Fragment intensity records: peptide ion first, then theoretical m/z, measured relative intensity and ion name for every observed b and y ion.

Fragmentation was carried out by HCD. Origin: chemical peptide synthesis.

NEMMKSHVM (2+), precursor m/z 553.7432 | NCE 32
150.058 356 y1
244.093 999 b2
249.127 333 y2
375.133 363 b3
386.186 258 y3
429.683 312 b7 2+
432.200 246 y7 2+
473.218 287 y4
601.313 480 y5
732.353 405 y6
858.360 403 b7
863.394 712 y7

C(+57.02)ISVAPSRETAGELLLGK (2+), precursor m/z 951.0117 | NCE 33
147.113 413 y1
204.134 999 y2
274.122 571 b2
317.218 953 y3
361.154 386 b3
430.302 380 y4
531.260 145 b5
679.822 949 b13 2+
736.364 212 b14 2+
814.454 152 y16 2+
1172.573 139 b11
1358.637 788 b13
1370.764 410 y13
1441.801 153 y14
1471.721 419 b14
1584.805 431 b15

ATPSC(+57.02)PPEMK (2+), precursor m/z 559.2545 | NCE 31
147.113 89 y1
173.092 129 b2
278.153 146 y2
381.170 38 y6 2+
473.212 999 y8 2+
504.249 70 y4
523.736 32 y9 2+
601.301 618 y5
761.332 230 y6
840.356 6 b8
848.364 375 y7
945.417 370 y8

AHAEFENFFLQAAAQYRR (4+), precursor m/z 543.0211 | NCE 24
175.119 9 y1
209.103 20 b2
280.140 10 b3
321.842 12 y8 3+
343.151 26 b6 2+
347.193 10 y5 2+
359.537 64 y9 3+
382.712 52 y6 2+
400.172 45 b7 2+
408.560 51 y10 3+
409.183 29 b4
418.230 184 y7 2+
457.582 30 y11 3+
482.260 575 y8 2+
495.597 12 y12 3+
538.802 999 y9 2+
547.241 32 b9 2+
556.251 77 b5
612.336 754 y10 2+
622.342 8 y4
685.294 85 b6
685.870 161 y11 2+
742.891 89 y12 2+
799.337 270 b7
807.413 5 y13 2+
946.405 155 b8
1093.474 50 b9
1206.558 6 b10

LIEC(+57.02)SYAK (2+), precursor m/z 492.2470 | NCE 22
147.113 19 y1
218.150 17 y2
227.175 305 b2
356.218 27 b3
379.163 21 y6 2+
381.213 11 y3
435.705 46 y7 2+
468.245 24 y4
516.249 4 b4
603.281 1 b5
628.276 108 y5
757.319 999 y6
766.344 2 b6
837.381 5 b7
870.403 115 y7

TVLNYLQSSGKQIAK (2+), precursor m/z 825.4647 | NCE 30
147.113 213 y1
201.123 760 b2
218.150 331 y2
314.207 219 b3
331.234 117 y3
428.250 212 b4
459.293 119 y4
530.311 36 y10 2+
587.388 22 y5
591.314 265 b5
611.843 183 y11 2+
644.409 120 y6
660.351 115 b12 2+
668.865 358 y12 2+
704.398 79 b6
716.893 132 b13 2+
725.407 999 y13 2+
731.441 238 y7
774.941 62 y14 2+
818.473 616 y8
832.456 25 b7
946.532 576 y9
1059.616 763 y10
1222.679 357 y11
1319.695 139 b12
1336.722 366 y12
1432.779 140 b13
1449.806 187 y13

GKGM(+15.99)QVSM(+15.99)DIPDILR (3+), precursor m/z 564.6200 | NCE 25
175.119 7 y1
186.124 24 b2
307.187 238 y5 2+
309.157 10 b6 2+
390.181 8 b4
401.287 53 y3
426.191 11 b8 2+
483.705 212 b9 2+
494.760 23 y8 2+
516.314 39 y4
518.239 35 b5
538.276 7 y9 2+
540.247 61 b10 2+
613.367 999 y5
617.308 79 b6
704.340 28 b7
726.451 20 y6
817.916 42 y14 2+
841.478 62 y7
851.375 18 b8
966.402 184 b9
1079.486 63 b10

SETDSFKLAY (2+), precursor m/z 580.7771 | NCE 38
182.081 620 y1
217.082 999 b2
253.118 184 y2
318.130 58 b3
366.202 13 y3
494.297 175 y4
520.189 39 b5
641.366 49 y5
667.257 27 b6
728.398 58 y6
795.352 12 b7
843.425 31 y7
908.436 56 b8
944.472 30 y8
979.473 16 b9

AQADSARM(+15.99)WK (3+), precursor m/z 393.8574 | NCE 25
147.113 40 y1
200.103 136 b2
271.140 8 b3
333.192 17 y2
354.187 9 y5 2+
397.703 199 y6 2+
455.216 117 y7 2+
480.228 5 y3
490.735 999 y8 2+
554.764 125 y9 2+
636.329 7 y4
707.366 5 y5
794.398 19 y6
909.425 12 y7

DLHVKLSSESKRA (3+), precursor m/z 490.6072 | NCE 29
229.118 113 b2
231.145 174 y4 2+
246.156 31 y2
295.666 32 y5 2+
339.182 165 y6 2+
353.716 64 b6 2+
366.177 487 b3
374.251 67 y3
382.698 213 y7 2+
397.232 85 b7 2+
439.241 156 y8 2+
440.748 50 b8 2+
461.283 432 y4
465.246 185 b4
503.288 488 y9 2+
505.269 97 b9 2+
552.822 905 y10 2+
590.326 193 y5
593.341 65 b5
621.352 999 y11 2+
677.358 211 y6
690.883 106 b12 2+
706.425 42 b6
764.390 207 y7
793.457 29 b7
877.474 120 y8
880.489 12 b8
1005.569 59 y9
1009.531 18 b9
1104.637 10 y10

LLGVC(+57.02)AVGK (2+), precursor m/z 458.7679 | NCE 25
147.113 5 y1
204.134 34 y2
227.175 234 b2
267.639 3 y5 2+
284.197 39 b3
303.203 20 y3
317.173 4 y6 2+
345.684 10 y7 2+
374.240 17 y4
383.265 9 b4
402.226 90 y8 2+
534.270 100 y5
543.296 2 b5
614.333 4 b6
633.339 35 y6
690.360 999 y7
713.401 5 b7
803.444 131 y8